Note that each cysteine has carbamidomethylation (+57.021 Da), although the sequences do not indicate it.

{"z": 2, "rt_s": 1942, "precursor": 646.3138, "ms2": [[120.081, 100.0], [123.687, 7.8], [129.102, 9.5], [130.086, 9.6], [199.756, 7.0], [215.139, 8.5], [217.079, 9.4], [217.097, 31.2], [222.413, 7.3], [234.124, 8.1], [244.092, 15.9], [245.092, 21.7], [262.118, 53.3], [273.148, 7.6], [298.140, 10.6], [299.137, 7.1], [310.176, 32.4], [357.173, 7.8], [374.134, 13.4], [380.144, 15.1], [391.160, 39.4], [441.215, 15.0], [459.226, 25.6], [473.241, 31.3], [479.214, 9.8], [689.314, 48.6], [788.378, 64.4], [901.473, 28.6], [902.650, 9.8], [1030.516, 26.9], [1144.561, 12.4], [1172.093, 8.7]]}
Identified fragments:
y2 +YK	310.176
y3 +Y	473.241
y5 +SE	689.314
y6 +V	788.378
y7 +I	901.473
y8 +E	1030.516
y9 +N	1144.561
b2 +FN	262.118
b3 +E	391.160
y1-H2O	129.102
y1-NH3	130.086
b2-NH3	245.092
b3-NH3	374.134
a2	234.124
int(NE)	244.092
int(SEY)	380.144
int(VSEY)	479.214
imm(F)	120.081
Rank 1: FNEIVSEYYK
Match confidence: 99%
Elemental formula: C61H86N12O19; Intensity explained: 77%; Cleavages seen: 7 of 9; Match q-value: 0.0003; Precursor neutral mass: 1290.613 Da

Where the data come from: Digestion of the proteins employed trypsin. Instrument: Q Exactive HF, HCD.